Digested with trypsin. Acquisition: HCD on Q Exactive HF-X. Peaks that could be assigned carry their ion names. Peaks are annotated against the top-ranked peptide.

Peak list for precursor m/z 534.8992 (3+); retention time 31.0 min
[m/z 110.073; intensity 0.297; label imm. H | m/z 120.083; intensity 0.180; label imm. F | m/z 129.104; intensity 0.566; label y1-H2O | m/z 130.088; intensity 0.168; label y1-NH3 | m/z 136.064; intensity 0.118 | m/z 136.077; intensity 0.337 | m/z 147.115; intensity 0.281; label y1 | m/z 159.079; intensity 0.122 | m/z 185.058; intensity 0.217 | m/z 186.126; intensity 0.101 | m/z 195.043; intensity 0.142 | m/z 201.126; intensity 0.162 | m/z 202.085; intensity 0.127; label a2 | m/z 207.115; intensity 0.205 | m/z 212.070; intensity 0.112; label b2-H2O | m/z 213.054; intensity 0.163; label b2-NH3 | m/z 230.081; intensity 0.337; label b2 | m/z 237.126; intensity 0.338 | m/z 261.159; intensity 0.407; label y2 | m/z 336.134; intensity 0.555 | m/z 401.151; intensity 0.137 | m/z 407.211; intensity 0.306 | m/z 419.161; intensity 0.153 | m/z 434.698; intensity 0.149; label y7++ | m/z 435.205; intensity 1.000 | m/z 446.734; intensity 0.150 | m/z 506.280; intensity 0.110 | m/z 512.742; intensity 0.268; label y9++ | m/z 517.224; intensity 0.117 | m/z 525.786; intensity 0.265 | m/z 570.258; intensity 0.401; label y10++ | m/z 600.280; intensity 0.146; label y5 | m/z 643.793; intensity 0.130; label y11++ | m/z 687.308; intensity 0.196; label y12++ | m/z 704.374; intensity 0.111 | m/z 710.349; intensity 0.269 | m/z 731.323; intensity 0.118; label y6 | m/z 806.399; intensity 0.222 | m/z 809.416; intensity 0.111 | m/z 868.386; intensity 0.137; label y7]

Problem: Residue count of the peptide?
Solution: Residues: 14.

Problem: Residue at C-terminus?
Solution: Lysine, written K.

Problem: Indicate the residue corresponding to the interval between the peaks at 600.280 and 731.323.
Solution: Observed 131.043, residue mass 131.040, matched to methionine (M).

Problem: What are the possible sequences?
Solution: DNSFDGVHMHSDNK
Probability correct: 99%

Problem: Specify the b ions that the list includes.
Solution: b2.

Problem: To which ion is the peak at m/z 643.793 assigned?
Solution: The ion observed at m/z 643.793 is y11++. It represents the last 11 residues (FDGVHMHSDNK), charge 2+.

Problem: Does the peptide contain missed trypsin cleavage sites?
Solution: No, none.

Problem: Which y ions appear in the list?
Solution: y1, y2, y5, y6, y7, y9, y10, y11 and y12.